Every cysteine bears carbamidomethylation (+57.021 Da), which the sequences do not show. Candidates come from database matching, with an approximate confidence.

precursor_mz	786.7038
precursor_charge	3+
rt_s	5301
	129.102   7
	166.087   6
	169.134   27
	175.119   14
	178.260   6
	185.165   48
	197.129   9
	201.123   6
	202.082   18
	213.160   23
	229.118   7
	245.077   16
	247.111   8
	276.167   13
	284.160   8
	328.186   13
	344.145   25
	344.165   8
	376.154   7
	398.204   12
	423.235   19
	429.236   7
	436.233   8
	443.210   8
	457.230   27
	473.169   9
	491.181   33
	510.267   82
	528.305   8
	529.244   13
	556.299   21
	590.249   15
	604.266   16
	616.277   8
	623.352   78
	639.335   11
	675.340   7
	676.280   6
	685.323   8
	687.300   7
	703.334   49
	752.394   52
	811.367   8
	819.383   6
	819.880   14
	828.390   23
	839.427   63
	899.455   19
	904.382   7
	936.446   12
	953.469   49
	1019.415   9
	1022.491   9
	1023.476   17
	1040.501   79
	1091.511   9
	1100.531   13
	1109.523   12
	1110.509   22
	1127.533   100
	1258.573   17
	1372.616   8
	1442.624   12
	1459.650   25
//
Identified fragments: 169.13 is internal-PV-CO, 175.12 is y1, 185.17 is a2, 197.13 is internal-PV, 201.12 is internal-IS, 202.08 is internal-SN, 213.16 is b2, 229.12 is internal-ID, 245.08 is internal-DE, 247.11 is internal-VM(ox), 276.17 is y2, 284.16 is internal-PVS, 328.19 is b3, 344.15 is internal-DEV, 344.17 is internal-VM(ox)P, 376.15 is internal-EVM(ox), 398.20 is internal-PVSN, 423.24 is y3, 429.24 is a4, 457.23 is b4, 491.18 is internal-DEVM(ox), 510.27 is y4, 528.31 is a5, 529.24 is internal-PVSNM, 556.30 is b5, 616.28 is internal-PVSNMS, 623.35 is y5, 639.34 is b6-CH4SO, 675.34 is a6, 685.32 is b6-H2O, 703.33 is b6, 752.39 is y6, 819.38 is y15-H2O 2+, 819.88 is y15-NH3 2+, 828.39 is y15 2+, 839.43 is y7, 899.46 is b8, 936.45 is y8-NH3, 953.47 is y8, 1022.49 is y9-H2O, 1023.48 is y9-NH3, 1040.50 is y9, 1100.53 is b10, 1109.52 is y10-H2O, 1110.51 is y10-NH3, 1127.53 is y10, 1258.57 is y11, 1372.62 is y12, 1442.62 is y13-NH3, 1459.65 is y13
Sequence: VIDEVM(ox)PVSNMSSNSEISFTR
Confidence in the match: 99%
Molecular formula: C98H160N26O37S2; Monoisotopic mass: 2357.0879 Da; Precursor error: +0.7 ppm; Share of listed intensity explained: 91%; From protein: Shugoshin (SGO1, Q08490); Position in protein: 347-367; Species: Saccharomyces cerevisiae; Order not fixed by the main ion series: V1-I2, P7-V8

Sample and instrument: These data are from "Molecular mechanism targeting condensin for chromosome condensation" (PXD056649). The sample was obtained from Saccharomyces cerevisiae. Experimental condition: material: recombinant full-length Sgo1 with condensin holo-complex; treatment: BS3 crosslinking; extract: gel band, GluC then trypsin digest. Proteolysis: trypsin. What were the spectra measured on? Orbitrap Fusion Lumos.